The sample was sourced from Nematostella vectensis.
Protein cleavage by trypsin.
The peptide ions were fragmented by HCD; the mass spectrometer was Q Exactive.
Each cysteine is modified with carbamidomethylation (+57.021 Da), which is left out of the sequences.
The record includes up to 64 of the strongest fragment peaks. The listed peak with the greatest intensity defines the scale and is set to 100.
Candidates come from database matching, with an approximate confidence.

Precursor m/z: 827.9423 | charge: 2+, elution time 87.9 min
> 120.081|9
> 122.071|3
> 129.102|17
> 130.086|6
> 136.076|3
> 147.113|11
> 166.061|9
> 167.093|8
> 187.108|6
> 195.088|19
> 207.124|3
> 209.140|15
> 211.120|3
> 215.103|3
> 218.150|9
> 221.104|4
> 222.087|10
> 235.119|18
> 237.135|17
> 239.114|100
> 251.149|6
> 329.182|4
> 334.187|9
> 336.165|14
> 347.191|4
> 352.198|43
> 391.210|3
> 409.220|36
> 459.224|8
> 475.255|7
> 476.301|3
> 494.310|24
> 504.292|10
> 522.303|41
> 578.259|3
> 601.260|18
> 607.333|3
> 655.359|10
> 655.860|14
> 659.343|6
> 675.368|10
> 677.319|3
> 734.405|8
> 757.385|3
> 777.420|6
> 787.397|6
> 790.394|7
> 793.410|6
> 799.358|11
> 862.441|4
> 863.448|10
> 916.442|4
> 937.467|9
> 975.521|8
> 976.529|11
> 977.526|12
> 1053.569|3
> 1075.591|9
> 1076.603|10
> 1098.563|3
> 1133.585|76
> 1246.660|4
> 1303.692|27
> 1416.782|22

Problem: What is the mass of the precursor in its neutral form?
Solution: 1653.870 Da, which is the difference m/z − 1.00728 multiplied by 2.

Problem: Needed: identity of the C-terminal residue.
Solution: K (lysine).

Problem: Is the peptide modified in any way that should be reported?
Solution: No, nothing to report.

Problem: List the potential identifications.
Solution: THLGLPVFDTVQEAK
Certainty: 99%

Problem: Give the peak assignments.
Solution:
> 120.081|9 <imm F>
> 122.071|3 <unknown>
> 129.102|17 <y1-H2O>
> 130.086|6 <y1-NH3>
> 136.076|3 <unknown>
> 147.113|11 <y1>
> 166.061|9 <unknown>
> 167.093|8 <unknown>
> 187.108|6 <unknown>
> 195.088|19 <unknown>
> 207.124|3 <unknown>
> 209.140|15 <unknown>
> 211.120|3 <a2>
> 215.103|3 <unknown>
> 218.150|9 <y2>
> 221.104|4 <b2-H2O>
> 222.087|10 <unknown>
> 235.119|18 <unknown>
> 237.135|17 <unknown>
> 239.114|100 <b2>
> 251.149|6 <int(HL)>
> 329.182|4 <y3-H2O>
> 334.187|9 <b3-H2O>
> 336.165|14 <unknown>
> 347.191|4 <y3>
> 352.198|43 <b3>
> 391.210|3 <b4-H2O>
> 409.220|36 <b4>
> 459.224|8 <int(PVFD)>
> 475.255|7 <y4>
> 476.301|3 <unknown>
> 494.310|24 <a5>
> 504.292|10 <b5-H2O>
> 522.303|41 <b5>
> 578.259|3 <unknown>
> 601.260|18 <unknown>
> 607.333|3 <unknown>
> 655.359|10 <unknown>
> 655.860|14 <unknown>
> 659.343|6 <int(PVFDTV)>
> 675.368|10 <y6>
> 677.319|3 <unknown>
> 734.405|8 <unknown>
> 757.385|3 <unknown>
> 777.420|6 <y14(2+)>
> 787.397|6 <unknown>
> 790.394|7 <y7>
> 793.410|6 <unknown>
> 799.358|11 <unknown>
> 862.441|4 <unknown>
> 863.448|10 <unknown>
> 916.442|4 <unknown>
> 937.467|9 <y8>
> 975.521|8 <unknown>
> 976.529|11 <unknown>
> 977.526|12 <unknown>
> 1053.569|3 <unknown>
> 1075.591|9 <unknown>
> 1076.603|10 <unknown>
> 1098.563|3 <unknown>
> 1133.585|76 <y10>
> 1246.660|4 <y11>
> 1303.692|27 <y12>
> 1416.782|22 <y13>